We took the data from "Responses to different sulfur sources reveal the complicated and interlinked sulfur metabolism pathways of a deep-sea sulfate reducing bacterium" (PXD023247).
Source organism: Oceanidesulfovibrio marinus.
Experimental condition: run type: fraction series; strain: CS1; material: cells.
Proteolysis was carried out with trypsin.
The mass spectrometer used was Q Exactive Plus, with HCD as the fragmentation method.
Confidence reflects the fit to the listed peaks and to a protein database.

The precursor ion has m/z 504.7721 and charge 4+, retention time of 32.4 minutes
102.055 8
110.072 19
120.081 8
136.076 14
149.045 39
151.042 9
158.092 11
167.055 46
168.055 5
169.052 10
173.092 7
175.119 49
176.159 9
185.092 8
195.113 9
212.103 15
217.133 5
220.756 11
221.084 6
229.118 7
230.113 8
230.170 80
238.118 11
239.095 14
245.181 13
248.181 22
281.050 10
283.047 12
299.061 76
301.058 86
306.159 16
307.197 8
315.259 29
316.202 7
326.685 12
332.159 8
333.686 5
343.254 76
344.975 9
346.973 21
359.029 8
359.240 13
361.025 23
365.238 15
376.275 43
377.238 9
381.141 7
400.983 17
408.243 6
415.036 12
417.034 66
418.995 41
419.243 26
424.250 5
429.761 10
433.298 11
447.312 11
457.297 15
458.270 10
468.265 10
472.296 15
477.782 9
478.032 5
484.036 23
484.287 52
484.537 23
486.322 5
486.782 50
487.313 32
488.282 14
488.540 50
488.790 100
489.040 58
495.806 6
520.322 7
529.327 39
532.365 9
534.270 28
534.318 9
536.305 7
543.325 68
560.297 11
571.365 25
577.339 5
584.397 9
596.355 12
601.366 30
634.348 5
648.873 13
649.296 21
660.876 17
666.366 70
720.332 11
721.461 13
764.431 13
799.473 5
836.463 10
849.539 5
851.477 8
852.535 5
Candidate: (+229.16)-ILAGHHGGLPNADDLMR
How sure: near certain
PTMs: a TMT 6/10/11-plex tag on the N-terminus | Formula: C84[13C]4H143N26[15N]O25S | Theoretical neutral mass: 2015.0574 Da | Precursor error: +1.0 ppm | Cleavages seen: 13 of 16 | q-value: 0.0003 | Measured neutral mass: 2015.059 Da
Peak labels: y(1) = 175.119, y(2) = 306.159, y(3) = 419.243, y(4) = 534.270, y(5) = 649.296, y(6) = 720.332, b(1) = 343.254, b(4) = 584.397, b(5) = 721.461, b(6)^2 = 429.761, b(7)^2 = 458.270, b(8)^2 = 486.782, b(9)^2 = 543.325, b(11)^2 = 648.873, y(1)-17 = 158.092, b(8)-18^2 = 477.782, b(9)-18^2 = 534.318, a(1) = 315.259, immonium H = 110.072, whole tag = 230.170